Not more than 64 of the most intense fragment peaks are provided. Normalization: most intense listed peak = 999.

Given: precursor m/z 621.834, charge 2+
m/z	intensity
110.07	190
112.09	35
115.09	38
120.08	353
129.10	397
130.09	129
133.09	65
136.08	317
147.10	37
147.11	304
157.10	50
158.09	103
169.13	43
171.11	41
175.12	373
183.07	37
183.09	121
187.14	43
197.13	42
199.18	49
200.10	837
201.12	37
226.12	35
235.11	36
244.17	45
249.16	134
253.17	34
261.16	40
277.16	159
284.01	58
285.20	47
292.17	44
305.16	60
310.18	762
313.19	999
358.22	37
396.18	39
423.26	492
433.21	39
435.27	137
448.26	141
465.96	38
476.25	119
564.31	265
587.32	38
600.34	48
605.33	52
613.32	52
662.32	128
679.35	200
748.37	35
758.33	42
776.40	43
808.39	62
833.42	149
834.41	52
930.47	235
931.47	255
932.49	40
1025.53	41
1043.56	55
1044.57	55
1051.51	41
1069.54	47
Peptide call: (carb)-RLPGPDELFR (confidence 0.99)
Monoisotopic mass: 1241.6517 Da
Species: Homo sapiens
Neutral mass: 1241.653 Da
Order not shown by the fragments: P5-D6, L8-F9
Marked peaks:
y1+: 175.12
imm F: 120.08
y4+: 564.31
y8+ isotope: 931.47
y8+: 930.47
b6+: 679.35
y7+: 833.42
y3+: 435.27
b6-NH3+: 662.32
y1-NH3+: 158.09
b7+: 808.39
y2-NH3+: 305.16
y9+: 1043.56
y9+ isotope: 1044.57
p-NH3++: 613.32
a2+: 285.20
y6+: 776.40
b9-NH3+: 1051.51
y9-H2O+: 1025.53
b7-NH3++: 396.18
imm R-NH3: 112.09

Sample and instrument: The biological source of the sample is Homo sapiens. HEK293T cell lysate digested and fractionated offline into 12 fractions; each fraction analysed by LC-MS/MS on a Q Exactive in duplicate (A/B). The sample: strain: HEK293T; material: cells; method: Q Exactive, data-dependent MS/MS. Digestion of the proteins employed trypsin. Method used for fragmentation: HCD.